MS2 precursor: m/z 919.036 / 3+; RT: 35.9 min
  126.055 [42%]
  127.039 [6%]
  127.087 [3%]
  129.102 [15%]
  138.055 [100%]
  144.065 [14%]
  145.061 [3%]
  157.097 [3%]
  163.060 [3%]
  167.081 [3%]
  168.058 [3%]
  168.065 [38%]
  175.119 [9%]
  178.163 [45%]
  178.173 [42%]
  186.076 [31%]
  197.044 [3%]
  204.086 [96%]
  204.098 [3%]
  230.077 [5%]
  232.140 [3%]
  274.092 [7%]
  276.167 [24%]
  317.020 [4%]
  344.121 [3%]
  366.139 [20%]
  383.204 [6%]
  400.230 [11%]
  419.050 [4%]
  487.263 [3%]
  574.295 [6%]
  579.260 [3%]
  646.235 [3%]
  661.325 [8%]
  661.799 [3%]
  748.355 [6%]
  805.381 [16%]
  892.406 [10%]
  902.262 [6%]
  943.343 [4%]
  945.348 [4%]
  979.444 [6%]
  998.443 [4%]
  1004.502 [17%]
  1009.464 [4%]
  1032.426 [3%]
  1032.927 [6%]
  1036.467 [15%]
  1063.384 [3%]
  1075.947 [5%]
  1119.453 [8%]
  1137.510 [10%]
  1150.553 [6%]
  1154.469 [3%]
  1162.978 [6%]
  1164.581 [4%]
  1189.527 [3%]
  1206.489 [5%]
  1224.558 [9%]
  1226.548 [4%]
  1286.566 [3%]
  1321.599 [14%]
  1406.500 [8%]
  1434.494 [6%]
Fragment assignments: 175.119 (y1) | 383.204 (y4-NH3) | 400.230 (y4) | 487.263 (y5) | 574.295 (y6) | 661.325 (y7) | 748.355 (y8) | 805.381 (y9) | 892.406 (y10) | 979.444 (y11) | 1036.467 (y12) | 1137.510 (y13) | 1224.558 (y14) | 1321.599 (y15) | 1434.494 (b18)
Candidates: {"GGGNS(ph)SSSGSGSGSGSGSPSTGSSGSSSSPGAR": "25%", "GGGNSS(ph)SSGSGSGSGSGSPSTGSSGSSSSPGAR": "15%", "GGGNSSSSGSGSGSGSGS(ph)PSTGSSGSSSSPGAR": "15%", "GGGNSSS(ph)SGSGSGSGSGSPSTGSSGSSSSPGAR": "10%"}
Measured neutral mass: 2754.086 Da

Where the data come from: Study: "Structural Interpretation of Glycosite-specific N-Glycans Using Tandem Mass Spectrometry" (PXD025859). The study develops StrucGP, an algorithm for interpreting site-specific N-glycan structures on intact glycopeptides from tandem mass spectra. Intact glycopeptides from mouse brain, Drosophila cells and a mixture of four standard glycoproteins were analysed, using different combinations of desalting and enrichment columns and exoglycosidase digestions (sialidase, fucosidase, hexosaminidase, galactosidase) to validate the structure assignments. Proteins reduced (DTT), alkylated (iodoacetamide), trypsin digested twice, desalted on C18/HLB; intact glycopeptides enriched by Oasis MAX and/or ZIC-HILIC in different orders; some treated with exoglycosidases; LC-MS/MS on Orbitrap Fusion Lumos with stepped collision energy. Conditions of this sample: organism: Mus musculus; material: brain; treatment: untreated; extract: C18 desalting, MAX then HILIC glycopeptide enrichment. Digestion enzyme: trypsin. The measurements used Orbitrap Fusion Lumos as the mass spectrometer and HCD for fragmentation.